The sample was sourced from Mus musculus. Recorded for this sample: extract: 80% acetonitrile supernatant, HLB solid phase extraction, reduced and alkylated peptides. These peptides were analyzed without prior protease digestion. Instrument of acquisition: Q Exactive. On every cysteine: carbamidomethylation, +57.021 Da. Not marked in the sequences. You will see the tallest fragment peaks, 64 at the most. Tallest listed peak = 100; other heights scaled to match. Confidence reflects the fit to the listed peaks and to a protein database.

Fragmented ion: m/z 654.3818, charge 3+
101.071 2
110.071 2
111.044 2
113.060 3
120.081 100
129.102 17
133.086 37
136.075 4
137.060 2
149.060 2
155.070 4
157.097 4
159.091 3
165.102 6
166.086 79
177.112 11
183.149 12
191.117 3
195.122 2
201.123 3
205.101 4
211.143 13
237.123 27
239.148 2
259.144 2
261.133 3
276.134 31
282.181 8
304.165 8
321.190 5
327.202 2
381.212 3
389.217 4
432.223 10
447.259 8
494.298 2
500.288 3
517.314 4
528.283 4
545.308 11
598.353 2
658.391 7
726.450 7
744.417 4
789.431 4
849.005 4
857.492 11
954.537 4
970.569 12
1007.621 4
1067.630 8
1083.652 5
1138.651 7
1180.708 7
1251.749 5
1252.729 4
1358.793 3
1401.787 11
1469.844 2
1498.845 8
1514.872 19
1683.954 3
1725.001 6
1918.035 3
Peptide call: GVFQILMKNKELIPLAF (firm, 99%)
Elemental formula: C94H153N21O22S; Monoisotopic mass: 1960.1220 Da; Share of listed intensity explained: 65%; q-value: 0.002; Protein match: Normal mucosa of esophagus-specific gene 1 protein (Nmes1, Q810Q5); Position in protein: 2-18
Fragment annotation:
101.071 2 immonium Q
110.071 2 ?
111.044 2 ?
113.060 3 ?
120.081 100 immonium F
129.102 17 a2
133.086 37 ?
136.075 4 ?
137.060 2 ?
149.060 2 ?
155.070 4 ?
157.097 4 b2
159.091 3 ?
165.102 6 ?
166.086 79 y1
177.112 11 ?
183.149 12 IP-CO internal
191.117 3 ?
195.122 2 ?
201.123 3 ?
205.101 4 ?
211.143 13 IP internal
237.123 27 y2
239.148 2 ?
259.144 2 ?
261.133 3 ?
276.134 31 FQ internal
282.181 8 PLA internal
304.165 8 b3
321.190 5 ?
327.202 2 ?
381.212 3 ?
389.217 4 FQI internal
432.223 10 b4
447.259 8 y4
494.298 2 ?
500.288 3 ?
517.314 4 a5
528.283 4 b5-NH3
545.308 11 b5
598.353 2 ?
658.391 7 b6
726.450 7 ?
744.417 4 ?
789.431 4 b7
849.005 4 ?
857.492 11 ?
954.537 4 ?
970.569 12 ?
1007.621 4 ?
1067.630 8 ?
1083.652 5 ?
1138.651 7 ?
1180.708 7 ?
1251.749 5 ?
1252.729 4 ?
1358.793 3 ?
1401.787 11 b12
1469.844 2 ?
1498.845 8 ?
1514.872 19 b13
1683.954 3 ?
1725.001 6 b15
1918.035 3 ?